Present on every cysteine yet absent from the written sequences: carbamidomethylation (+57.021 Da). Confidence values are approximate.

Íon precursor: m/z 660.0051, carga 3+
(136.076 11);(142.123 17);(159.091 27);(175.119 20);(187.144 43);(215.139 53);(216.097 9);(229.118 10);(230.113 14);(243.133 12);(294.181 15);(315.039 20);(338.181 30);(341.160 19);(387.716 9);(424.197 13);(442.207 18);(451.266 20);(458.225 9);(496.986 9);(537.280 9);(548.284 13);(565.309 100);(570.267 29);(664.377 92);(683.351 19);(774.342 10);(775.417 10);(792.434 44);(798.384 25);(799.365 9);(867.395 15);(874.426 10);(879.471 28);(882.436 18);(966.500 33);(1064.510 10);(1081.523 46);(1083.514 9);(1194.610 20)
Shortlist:
1. LTPGWTQLDSSQVNLYR (99%)
Modifications: none
Formula: C88H136N24O28
Precursor mass error: -1.1 ppm
Backbone bonds with an ion: 11 of 16
Protein match: Zinc finger protein with KRAB and SCAN domains 4 (ZKSCAN4, Q969J2)
Species: Homo sapiens
Residues whose order the peaks leave open: L1-T2, P3-Q7
Matched peaks:
mz,ion
175.12,y1
338.18,y2
451.27,y3
565.31,y4
664.38,y5
792.43,y6
879.47,y7
966.50,y8
1081.52,y9
1194.61,y10
882.44,y15++
215.14,b2
548.28,y4-NH3
294.18,b3-H2O
537.28,b5-H2O
187.14,a2
216.10,internal SQ
229.12,internal LD
230.11,internal TQ
341.16,internal PGW
442.21,internal TPGW
458.23,internal TQLD
570.27,internal PGWTQ
683.35,internal PGWTQL
136.08,immonium Y
159.09,immonium W

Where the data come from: Derived from Homo sapiens. Which fragmentation method? HCD.